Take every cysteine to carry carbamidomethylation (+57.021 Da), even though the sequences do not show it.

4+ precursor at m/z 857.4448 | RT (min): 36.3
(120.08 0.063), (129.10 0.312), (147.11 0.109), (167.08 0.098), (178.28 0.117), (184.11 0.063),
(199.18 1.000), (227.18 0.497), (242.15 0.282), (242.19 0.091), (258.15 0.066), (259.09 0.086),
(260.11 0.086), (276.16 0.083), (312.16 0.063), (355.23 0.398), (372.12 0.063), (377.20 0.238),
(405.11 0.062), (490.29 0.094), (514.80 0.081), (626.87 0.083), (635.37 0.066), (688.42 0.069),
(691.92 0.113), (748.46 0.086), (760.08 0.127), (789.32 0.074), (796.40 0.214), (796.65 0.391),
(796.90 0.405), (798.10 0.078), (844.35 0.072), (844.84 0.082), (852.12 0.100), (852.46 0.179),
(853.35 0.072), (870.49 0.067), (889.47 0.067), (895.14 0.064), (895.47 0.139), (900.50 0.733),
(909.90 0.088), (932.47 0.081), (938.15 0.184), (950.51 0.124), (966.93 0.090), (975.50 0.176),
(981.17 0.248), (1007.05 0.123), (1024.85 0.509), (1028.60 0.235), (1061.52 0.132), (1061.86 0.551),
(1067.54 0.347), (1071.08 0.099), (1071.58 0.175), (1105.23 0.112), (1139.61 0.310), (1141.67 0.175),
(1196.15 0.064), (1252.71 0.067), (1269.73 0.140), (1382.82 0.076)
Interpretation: ILQMEEEYIHQLCEDIIQLKPDVVITEK, probability 0.99
Mods: only the fixed ones
Chemical formula: C152H248N36O49S2
Monoisotopic mass: 3425.7462 Da
Mass error: +1.1 ppm
Backbone bonds with an ion: 24 of 27
Organism: Mus musculus
Fragment matches:
129.10 → y1-H2O
147.11 → y1
199.18 → a2
227.18 → b2
242.15 → internal-LQ
242.19 → internal-LK
258.15 → y2-H2O
259.09 → internal-EE
260.11 → internal-QM
276.16 → y2
312.16 → internal-PDV
355.23 → b3
377.20 → y3
405.11 → internal-CED
490.29 → y4
514.80 → y9++
626.87 → y11-NH3++
635.37 → y11++
688.42 → y6
691.92 → y12++
748.46 → y13++
760.08 → y19+++
852.12 → y21+++
852.46 → y21+++ isotope
870.49 → y15++
895.14 → y22+++
895.47 → y22+++ isotope
900.50 → y8
938.15 → y23+++
950.51 → y16++
981.17 → y24+++
1007.05 → y17++
1024.85 → y25+++
1028.60 → y9
1067.54 → y26+++
1071.08 → y18++
1071.58 → y18++ isotope
1105.23 → y27+++
1139.61 → y19++
1141.67 → y10
1196.15 → y20++
1252.71 → y11-NH3
1269.73 → y11
1382.82 → y12

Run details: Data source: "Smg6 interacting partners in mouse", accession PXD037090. The specimen is from Mus musculus. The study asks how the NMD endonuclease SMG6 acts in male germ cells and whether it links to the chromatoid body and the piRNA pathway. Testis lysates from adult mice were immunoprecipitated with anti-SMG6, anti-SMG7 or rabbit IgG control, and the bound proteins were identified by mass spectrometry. Experimental condition: material: chromatoid body from testis; genotype: Smg6 germ-cell conditional knockout (Ngn3-Cre); extract: DDX4 immunoprecipitation (chromatoid body isolation). The proteins had been digested by trypsin. Instrument used: LTQ Orbitrap Elite. Fragmentation used: HCD.